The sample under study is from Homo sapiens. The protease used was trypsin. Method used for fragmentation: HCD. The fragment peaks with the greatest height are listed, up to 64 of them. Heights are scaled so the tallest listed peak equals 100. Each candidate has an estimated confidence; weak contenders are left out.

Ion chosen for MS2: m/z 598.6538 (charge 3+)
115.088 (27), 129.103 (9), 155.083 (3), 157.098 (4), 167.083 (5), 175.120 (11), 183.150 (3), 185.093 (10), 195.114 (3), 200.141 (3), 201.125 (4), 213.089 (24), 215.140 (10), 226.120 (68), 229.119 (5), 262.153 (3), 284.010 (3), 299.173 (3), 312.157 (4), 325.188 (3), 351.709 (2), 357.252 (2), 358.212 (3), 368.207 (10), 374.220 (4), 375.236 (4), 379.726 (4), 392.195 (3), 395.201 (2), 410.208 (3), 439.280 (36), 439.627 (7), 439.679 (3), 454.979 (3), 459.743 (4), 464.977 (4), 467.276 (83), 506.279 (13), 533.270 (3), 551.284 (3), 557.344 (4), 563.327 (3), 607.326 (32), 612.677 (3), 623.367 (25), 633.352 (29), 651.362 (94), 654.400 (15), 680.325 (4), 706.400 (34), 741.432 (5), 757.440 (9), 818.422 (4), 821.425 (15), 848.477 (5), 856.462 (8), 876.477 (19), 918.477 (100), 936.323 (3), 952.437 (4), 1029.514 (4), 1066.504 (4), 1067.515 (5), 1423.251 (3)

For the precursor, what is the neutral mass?
1792.940 Da, which is the difference m/z − 1.00728 multiplied by 3.

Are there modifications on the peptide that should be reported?
None.

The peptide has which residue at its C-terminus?
R = arginine.

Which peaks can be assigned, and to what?
175.120 -> y1, 262.153 -> y2, 375.236 -> y3, 506.279 -> y4, 607.326 -> y5, 706.400 -> y6, 821.425 -> y7, 918.477 -> y8, 459.743 -> y8++, 368.207 -> b4, 467.276 -> b5, 651.362 -> b7, 876.477 -> b9, 358.212 -> y3-NH3, 1029.514 -> y9-NH3, 633.352 -> b7-H2O, 439.280 -> a5, 623.367 -> a7, 848.477 -> a9, 129.103 -> int(GV-CO), 155.083 -> int(GP), 157.098 -> int(GV), 167.083 -> int(PS-H2O), 185.093 -> int(PS), 201.125 -> int(VT), 213.089 -> int(PD), 226.120 -> int(PQ), 312.157 -> int(PDV), 410.208 -> int(PSPQ)

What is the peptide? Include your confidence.
RGPGVPSPQPDVTMLSR, 0.99

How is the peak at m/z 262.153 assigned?
The ion at m/z 262.153 is y2, corresponding to the last 2 residues (SR), charge 1+.

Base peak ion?
The m/z 918.477 peak is y8, meaning the last 8 residues (PDVTMLSR), charge 1+.